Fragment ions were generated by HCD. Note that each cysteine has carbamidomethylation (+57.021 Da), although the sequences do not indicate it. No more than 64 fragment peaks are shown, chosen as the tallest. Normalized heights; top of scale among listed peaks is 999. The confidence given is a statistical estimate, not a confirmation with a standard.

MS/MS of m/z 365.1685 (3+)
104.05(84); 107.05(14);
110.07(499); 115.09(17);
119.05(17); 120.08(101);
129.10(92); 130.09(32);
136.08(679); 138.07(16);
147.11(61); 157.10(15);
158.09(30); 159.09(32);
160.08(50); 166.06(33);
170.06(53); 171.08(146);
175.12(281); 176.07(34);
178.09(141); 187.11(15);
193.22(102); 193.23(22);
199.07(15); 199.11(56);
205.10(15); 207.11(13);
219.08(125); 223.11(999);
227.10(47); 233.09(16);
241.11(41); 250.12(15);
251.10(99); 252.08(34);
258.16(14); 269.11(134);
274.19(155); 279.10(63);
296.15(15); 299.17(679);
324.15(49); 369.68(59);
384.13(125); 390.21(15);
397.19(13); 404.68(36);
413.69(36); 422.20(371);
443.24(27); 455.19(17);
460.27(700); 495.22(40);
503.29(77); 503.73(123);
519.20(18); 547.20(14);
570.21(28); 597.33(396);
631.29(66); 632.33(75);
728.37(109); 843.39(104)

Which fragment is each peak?
104.05 (imm(M)), 110.07 (imm(H)), 136.08 (imm(Y)), 158.09 (y1-NH3), 159.09 (imm(W)), 175.12 (y1), 223.11 (a2), 233.09 (b2-H2O), 241.11 (internal MH-CO), 251.10 (b2), 269.11 (internal MH), 274.19 (y2), 279.10 (internal YD), 296.15 (internal HW-CO), 299.17 (y4^2), 324.15 (internal HW), 384.13 (internal DMH), 413.69 (y6-NH3^2), 422.20 (y6^2), 443.24 (y3-NH3), 455.19 (internal MHW), 460.27 (y3), 495.22 (y7-NH3^2), 503.73 (y7^2), 547.20 (internal YDMH), 570.21 (internal DMHW), 597.33 (y4), 728.37 (y5), 843.39 (y6)

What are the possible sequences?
{"SYDMHWVR": "very strong, 99%"}

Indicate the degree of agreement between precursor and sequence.
The m/z should be 365.1676 in theory, so the error is +2.3 ppm.

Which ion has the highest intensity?
m/z 223.11 is labelled a2, which refers to the first 2 residues (SY), charge 1+, minus CO.

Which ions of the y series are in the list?
y1, y2, y3, y4, y5, y6 and y7.

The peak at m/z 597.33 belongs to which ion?
m/z 597.33, ion y4, the last 4 residues (HWVR), charge 1+.